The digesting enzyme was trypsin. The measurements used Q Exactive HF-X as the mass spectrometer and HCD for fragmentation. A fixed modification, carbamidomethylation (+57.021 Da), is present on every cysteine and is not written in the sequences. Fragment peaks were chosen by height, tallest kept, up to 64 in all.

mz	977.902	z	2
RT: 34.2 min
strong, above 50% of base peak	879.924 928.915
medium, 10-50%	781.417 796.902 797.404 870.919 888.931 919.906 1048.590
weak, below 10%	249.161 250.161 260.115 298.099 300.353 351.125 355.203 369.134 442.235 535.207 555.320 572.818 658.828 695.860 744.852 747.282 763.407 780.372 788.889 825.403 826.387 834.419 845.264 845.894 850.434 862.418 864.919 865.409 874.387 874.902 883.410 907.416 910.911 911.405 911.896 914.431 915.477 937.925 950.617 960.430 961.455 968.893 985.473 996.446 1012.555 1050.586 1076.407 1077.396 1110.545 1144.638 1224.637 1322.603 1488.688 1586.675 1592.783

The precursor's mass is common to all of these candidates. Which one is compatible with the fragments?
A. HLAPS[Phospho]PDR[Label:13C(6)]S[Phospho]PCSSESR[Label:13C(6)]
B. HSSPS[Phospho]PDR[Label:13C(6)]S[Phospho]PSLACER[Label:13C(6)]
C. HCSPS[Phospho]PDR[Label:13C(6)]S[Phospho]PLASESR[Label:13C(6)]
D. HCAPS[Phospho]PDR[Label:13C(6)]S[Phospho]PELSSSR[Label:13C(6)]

Answer: D

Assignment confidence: very strong, 99%
Fragment annotation:
y(3) +SSR[Label:13C(6)]	355.203
y(4) +S	442.235
y(5) +L	555.320
y(7) +PE	781.417
y(9) +R[Label:13C(6)]S[Phospho]	1110.545
y(11) +PD	1322.603
y(13) +PS[Phospho]	1586.675
b(2) +HC	298.099
b(3) +A	369.134
b(7)	845.264
y(2)-H2O	250.161
y(7)-H2O	763.407
y(8)-H3PO4	850.434
y(9)-H3PO4	1012.555
y(11)-H3PO4	1224.637
y(13)-H3PO4	1488.688
y(13)-H3PO4++	744.852
y(14)-H3PO4++	780.372
b(3)-H2O	351.125
b(5)-H3PO4	535.207
b(7)-H3PO4	747.282
b(9)-H3PO4	1076.407
precursor-H3PO4++	928.915
precursor-H2O++	968.893